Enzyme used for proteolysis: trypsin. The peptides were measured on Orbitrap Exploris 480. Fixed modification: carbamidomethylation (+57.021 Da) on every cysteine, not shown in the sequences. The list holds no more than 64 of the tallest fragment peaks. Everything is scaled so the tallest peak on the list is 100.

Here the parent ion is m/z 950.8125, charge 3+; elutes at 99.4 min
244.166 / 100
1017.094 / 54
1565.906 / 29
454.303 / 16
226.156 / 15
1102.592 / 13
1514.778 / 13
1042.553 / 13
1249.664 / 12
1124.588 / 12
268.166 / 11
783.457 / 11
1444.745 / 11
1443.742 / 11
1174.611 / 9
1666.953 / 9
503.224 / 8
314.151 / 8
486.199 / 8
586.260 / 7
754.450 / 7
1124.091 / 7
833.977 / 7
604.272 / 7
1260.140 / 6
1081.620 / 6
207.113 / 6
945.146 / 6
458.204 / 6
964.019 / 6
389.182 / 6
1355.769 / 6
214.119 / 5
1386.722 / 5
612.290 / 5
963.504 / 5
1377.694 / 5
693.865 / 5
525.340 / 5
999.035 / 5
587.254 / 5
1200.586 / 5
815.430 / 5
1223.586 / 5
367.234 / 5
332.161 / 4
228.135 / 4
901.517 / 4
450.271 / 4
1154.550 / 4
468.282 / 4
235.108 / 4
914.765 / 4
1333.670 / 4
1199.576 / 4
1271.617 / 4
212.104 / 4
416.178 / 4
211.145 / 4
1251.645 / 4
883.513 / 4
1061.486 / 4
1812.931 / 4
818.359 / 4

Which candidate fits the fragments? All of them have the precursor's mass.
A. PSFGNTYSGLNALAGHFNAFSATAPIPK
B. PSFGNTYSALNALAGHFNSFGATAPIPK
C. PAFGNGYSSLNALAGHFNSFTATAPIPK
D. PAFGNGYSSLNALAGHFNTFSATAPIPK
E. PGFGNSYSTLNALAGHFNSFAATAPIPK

B (PSFGNTYSALNALAGHFNSFGATAPIPK). Matching the b and y ions to the spectrum gives 13 for A, 22 for B, 3 for C, 3 for D and 3 for E.

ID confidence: 0.99
Peak identities: 207.113 internal SF-CO | 211.145 internal PI | 226.156 y(2)-H2O | 228.135 internal LN | 235.108 internal SF | 244.166 y(2) | 314.151 b(3)-H2O | 332.161 b(3) | 389.182 b(4) | 454.303 y(4) | 486.199 b(5)-NH3 | 503.224 b(5) | 525.340 y(5) | 586.260 b(6)-H2O | 587.254 b(6)-NH3 | 604.272 b(6) | 693.865 y(13)++ | 754.450 y(8) | 883.513 y(9)-H2O | 901.517 y(9) | 945.146 precursor-NH3+++ | 999.035 y(20)++ | 1042.553 y(21)++ | 1102.592 y(11) | 1124.091 y(22)++ | 1124.588 y(22)++ iso1 | 1154.550 b(23)-H2O++ | 1174.611 y(23)++ | 1249.664 y(12) | 1260.140 y(25)++ | 1333.670 y(26)++ | 1386.722 y(13) | 1443.742 y(14) | 1444.745 y(14) iso1 | 1514.778 y(15) | 1812.931 y(18)